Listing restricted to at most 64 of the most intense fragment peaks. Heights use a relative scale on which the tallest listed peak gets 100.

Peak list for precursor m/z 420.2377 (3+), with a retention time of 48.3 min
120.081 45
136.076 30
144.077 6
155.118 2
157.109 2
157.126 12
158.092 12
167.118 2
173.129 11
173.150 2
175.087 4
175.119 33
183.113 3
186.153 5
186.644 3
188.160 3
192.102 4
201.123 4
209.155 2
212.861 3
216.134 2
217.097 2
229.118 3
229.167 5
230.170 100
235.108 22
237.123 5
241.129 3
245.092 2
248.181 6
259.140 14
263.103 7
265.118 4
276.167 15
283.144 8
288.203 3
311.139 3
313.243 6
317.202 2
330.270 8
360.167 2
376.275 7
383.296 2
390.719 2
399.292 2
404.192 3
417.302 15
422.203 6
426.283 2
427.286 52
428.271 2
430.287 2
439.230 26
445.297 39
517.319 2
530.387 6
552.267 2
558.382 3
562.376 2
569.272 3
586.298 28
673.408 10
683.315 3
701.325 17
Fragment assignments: 120.081 (imm. F) | 136.076 (imm. Y) | 157.109 (y1-H2O) | 158.092 (y1-NH3) | 173.129 (SL-CO internal) | 175.119 (y1) | 183.113 (SL-H2O internal) | 201.123 (SL internal) | 229.118 (LD internal) | 230.170 (cleaved tag) | 235.108 (DF-CO internal) | 237.123 (YT-CO internal) | 259.140 (y2-NH3) | 263.103 (DF internal) | 265.118 (YT internal) | 276.167 (y2) | 283.144 (FY-CO internal) | 311.139 (FY internal) | 330.270 (a1) | 417.302 (a2) | 422.203 (y3-NH3) | 427.286 (b2-H2O) | 428.271 (b2-NH3) | 439.230 (y3) | 445.297 (b2) | 530.387 (a3) | 558.382 (b3) | 569.272 (y4-NH3) | 586.298 (y4) | 673.408 (b4) | 683.315 (y5-H2O) | 701.325 (y5)
Peptide candidates:
1) K(+229.16)SLDFYTR, probable, 85%
2) (+229.16)-KSLDFYTR, unlikely, 10%
The peaks do not settle the modification site.
Chemical formula: C55[13C]4H92N13[15N]O16 | Calculated monoisotopic mass: 1257.6920 Da | Mass error: -0.6 ppm | Cleavages seen: 6 of 7 | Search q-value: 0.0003 | Source protein: Lactoylglutathione lyase (Glo1, Q9CPU0)

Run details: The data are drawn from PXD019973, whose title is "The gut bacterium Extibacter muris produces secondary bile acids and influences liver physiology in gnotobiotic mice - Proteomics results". Sample organism: Mus musculus. Protease used: trypsin. The mass spectrometer was Q Exactive HF.